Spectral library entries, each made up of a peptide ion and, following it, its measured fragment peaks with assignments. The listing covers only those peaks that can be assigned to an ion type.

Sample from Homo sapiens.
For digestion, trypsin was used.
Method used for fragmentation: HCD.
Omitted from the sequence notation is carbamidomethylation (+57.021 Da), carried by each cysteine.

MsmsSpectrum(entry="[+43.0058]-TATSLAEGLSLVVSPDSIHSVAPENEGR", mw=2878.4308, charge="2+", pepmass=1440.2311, peakList=[(175.118, 8, "y1+"), (198.087, 13, "b2-H2O+"), (232.140, 13, "y2+"), (258.108, 5, "int(AEG)"), (299.135, 15, "b3-H2O+"), (300.191, 5, "int(SLV)"), (317.145, 24, "b3+"), (355.197, 5, "int(SVAP)"), (361.182, 6, "y3+"), (371.191, 5, "int(LAEG)"), (373.207, 7, "int(ATSL)"), (386.166, 77, "b4-H2O+"), (404.177, 25, "b4+"), (475.224, 19, "y4+"), (499.250, 100, "b5-H2O+"), (517.260, 45, "b5+"), (550.261, 5, "int(PDSIH)"), (570.287, 7, "b6-H2O+"), (588.297, 62, "b6+"), (604.266, 5, "y5+"), (684.294, 5, "y6-NH3+"), (699.328, 5, "b7-H2O+"), (701.319, 88, "y6+"), (717.340, 31, "b7+"), (756.347, 5, "b8-H2O+"), (772.356, 68, "y7+"), (774.361, 42, "b8+"), (869.434, 5, "b9-H2O+"), (871.424, 21, "y8+"), (887.445, 18, "b9+"), (956.467, 9, "b10-H2O+"), (958.456, 48, "y9+"), (974.475, 7, "b10+"), (1095.516, 37, "y10+"), (1208.596, 8, "y11+"), (1295.629, 52, "y12+"), (1410.648, 6, "y13+"), (1490.685, 5, "y14-NH3+"), (1507.710, 64, "y14+"), (1594.741, 73, "y15+"), (1676.781, 6, "y16-NH3+"), (1693.808, 48, "y16+"), (1694.812, 58, "y16+ isotope"), (1792.877, 24, "y17+"), (1793.879, 33, "y17+ isotope"), (1905.963, 11, "y18+"), (1992.992, 21, "y19+")])
Probability: 0.99

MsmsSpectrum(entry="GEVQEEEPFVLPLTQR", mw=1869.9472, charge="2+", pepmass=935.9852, peakList=[(159.076, 3, "a2+"), (175.119, 5, "y1+"), (187.071, 12, "b2+"), (217.133, 3, "int(PF-CO)"), (228.134, 9, "int(VQ)"), (230.113, 2, "int(TQ)"), (240.098, 3, "int(QE-H2O)"), (241.081, 7, "int(EE-H2O)"), (245.128, 4, "int(PF)"), (258.108, 7, "int(QE)"), (258.143, 2, "a3+"), (259.092, 3, "int(EE)"), (286.139, 9, "b3+"), (303.176, 2, "y2+"), (344.196, 5, "int(PFV)"), (357.176, 4, "int(EVQ)"), (369.140, 3, "int(QEE-H2O)"), (370.124, 4, "int(EEE-H2O)"), (387.151, 5, "int(QEE)"), (388.135, 2, "int(EEE)"), (397.171, 2, "b4-NH3+"), (404.225, 3, "y3+"), (414.199, 2, "b4+"), (457.279, 2, "int(PFVL)"), (486.217, 2, "int(EVQE)"), (516.191, 2, "int(QEEE)"), (525.229, 2, "b5-H2O+"), (526.211, 2, "b5-NH3+"), (543.241, 4, "b5+"), (597.334, 8, "y5-NH3+"), (614.361, 43, "y5+"), (672.285, 2, "b6+"), (727.445, 24, "y6+"), (784.408, 2, "y13-H2O++"), (801.325, 2, "b7+"), (826.513, 7, "y7+"), (973.581, 5, "y8+"), (1053.606, 3, "y9-NH3+"), (1070.634, 100, "y9+"), (1181.665, 4, "y10-H2O+"), (1199.676, 23, "y10+"), (1257.589, 2, "b11+"), (1310.701, 3, "y11-H2O+"), (1328.719, 23, "y11+"), (1439.757, 3, "y12-H2O+"), (1457.760, 19, "y12+"), (1568.795, 2, "b14+"), (1585.819, 3, "y13+")])
Probability: 0.99

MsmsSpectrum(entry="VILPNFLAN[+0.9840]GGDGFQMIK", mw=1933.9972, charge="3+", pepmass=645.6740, peakList=[(120.081, 72, "imm. F"), (129.103, 13, "y1-H2O+"), (130.087, 31, "y1-NH3+"), (145.061, 4, "int(N[+0.9840]G-CO)"), (147.113, 53, "y1+"), (173.056, 12, "int(N[+0.9840]G)"), (184.108, 9, "int(PN-CO)"), (185.165, 100, "a2+"), (187.072, 7, "int(AN[+0.9840])"), (212.103, 72, "int(PN)"), (213.160, 80, "b2+"), (230.078, 13, "int(N[+0.9840]GG)"), (260.197, 22, "y2+"), (261.160, 4, "int(FL)"), (262.119, 4, "int(NF)"), (276.135, 8, "int(FQ)"), (325.187, 4, "int(LPN)"), (326.244, 11, "b3+"), (333.156, 12, "int(GFQ)"), (359.172, 69, "int(PNF)"), (391.238, 34, "y3+"), (464.196, 7, "int(GFQM)"), (472.256, 29, "int(LPNF)"), (501.288, 8, "y4-H2O+"), (502.273, 14, "y4-NH3+"), (519.298, 23, "y4+"), (537.339, 16, "b5+"), (658.323, 13, "int(PNFLAN[+0.9840])"), (666.369, 17, "y5+"), (667.384, 22, "b6-NH3+"), (684.410, 86, "b6+"), (723.387, 56, "y6+"), (838.416, 10, "y7+"), (895.443, 16, "y8+"), (952.458, 29, "y9+"), (1049.479, 4, "y10-H2O+"), (1067.491, 16, "y10+"), (1120.508, 4, "y11-H2O+"), (1138.526, 13, "y11+")])
Probability: 0.99

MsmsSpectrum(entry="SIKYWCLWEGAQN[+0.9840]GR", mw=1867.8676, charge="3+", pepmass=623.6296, peakList=[(133.043, 6, "imm. C(cam)"), (136.076, 5, "imm. Y"), (158.092, 3, "y1-NH3+"), (159.092, 45, "imm. W"), (173.128, 19, "a2+"), (175.119, 7, "y1+"), (183.113, 4, "b2-H2O+"), (201.123, 100, "b2+"), (232.140, 21, "y2+"), (246.127, 3, "int(CL-CO)"), (274.121, 2, "int(CL)"), (347.117, 3, "int(WC)"), (347.167, 5, "y3+"), (350.149, 3, "int(YW)"), (458.198, 3, "y4-NH3+"), (460.202, 3, "int(WCL)"), (475.226, 5, "y4+"), (492.280, 3, "b4+"), (510.179, 4, "int(YWC)"), (546.262, 5, "y5+"), (603.284, 38, "y6+"), (638.275, 3, "int(KYWC)"), (714.315, 5, "y7-H2O+"), (732.326, 29, "y7+"), (838.389, 3, "b6+"), (918.405, 15, "y8+"), (951.475, 5, "b7+"), (1031.485, 2, "y9+")])
Probability: 0.99

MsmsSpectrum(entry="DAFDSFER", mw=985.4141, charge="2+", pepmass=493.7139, peakList=[(120.081, 74, "imm. F"), (159.076, 56, "a2+"), (175.119, 24, "y1+"), (187.071, 17, "b2+"), (207.113, 3, "int(SF-CO)"), (217.097, 3, "int(SF-H2O)"), (235.107, 15, "int(SF)"), (263.103, 7, "int(FD)"), (304.162, 4, "y2+"), (451.227, 5, "y3+"), (538.260, 98, "y4+"), (635.279, 7, "y5-H2O+"), (653.288, 100, "y5+"), (800.357, 88, "y6+")])
Probability: 0.99